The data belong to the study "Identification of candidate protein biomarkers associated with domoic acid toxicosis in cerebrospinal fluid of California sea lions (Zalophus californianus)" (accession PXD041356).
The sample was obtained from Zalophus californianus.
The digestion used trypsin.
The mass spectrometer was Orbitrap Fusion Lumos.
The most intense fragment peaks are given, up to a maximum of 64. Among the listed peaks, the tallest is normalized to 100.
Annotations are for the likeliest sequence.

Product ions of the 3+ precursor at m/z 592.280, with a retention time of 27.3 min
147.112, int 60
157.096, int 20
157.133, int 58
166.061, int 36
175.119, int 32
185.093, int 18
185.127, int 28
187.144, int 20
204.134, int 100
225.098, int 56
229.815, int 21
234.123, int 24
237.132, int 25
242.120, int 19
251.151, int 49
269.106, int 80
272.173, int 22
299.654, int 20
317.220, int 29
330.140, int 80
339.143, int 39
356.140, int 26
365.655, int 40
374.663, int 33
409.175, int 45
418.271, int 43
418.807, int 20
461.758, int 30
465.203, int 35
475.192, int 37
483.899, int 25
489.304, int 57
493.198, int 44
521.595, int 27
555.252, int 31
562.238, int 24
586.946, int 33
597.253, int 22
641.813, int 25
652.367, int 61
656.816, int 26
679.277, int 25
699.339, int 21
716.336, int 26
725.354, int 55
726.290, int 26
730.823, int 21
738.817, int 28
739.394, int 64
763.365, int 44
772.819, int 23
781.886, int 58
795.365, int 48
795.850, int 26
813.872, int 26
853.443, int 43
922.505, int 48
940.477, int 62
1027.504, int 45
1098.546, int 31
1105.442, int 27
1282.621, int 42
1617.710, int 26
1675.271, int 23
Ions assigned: 147.112 (y1 +K), 204.134 (y2 +G), 317.220 (y3 +L), 418.271 (y4 +T), 489.304 (y5 +A), 652.367 (y6 +Y), 739.394 (y7 +S), 853.443 (y8 +N), 940.477 (y9 +S), 1027.504 (y10 +S), 1098.546 (y11 +A), 1282.621 (y13 +PS), 641.813 (y13^2+), 269.106 (b2 +MH), 356.140 (b3 +S), 493.198 (b4 +H), 339.143 (b6^2+ +PS), 374.663 (b7^2+ +A), 562.238 (b11^2+), 679.277 (b13^2+ +YA), 813.872 (y16-NH3^2+), 475.192 (b4-H2O), 330.140 (b6-H2O^2+), 365.655 (b7-H2O^2+), 409.175 (b8-H2O^2+), 1105.442 (b11-H2O), 465.203 (a4), 157.096 (PS-CO internal), 185.093 (PS internal), 225.098 (HS internal)
What it could be: {"MHSHPSASSNSYATLGK": "99%"}
Modified residues: none | Calculated mass: 1773.8104 Da | Explained intensity: 56% | Backbone bonds with an ion: 14 of 16 | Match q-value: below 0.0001 | Source protein: Protein shisa-6 isoform X1 (SHISA6, A0A6J2FK47) | Protein's organism: Zalophus californianus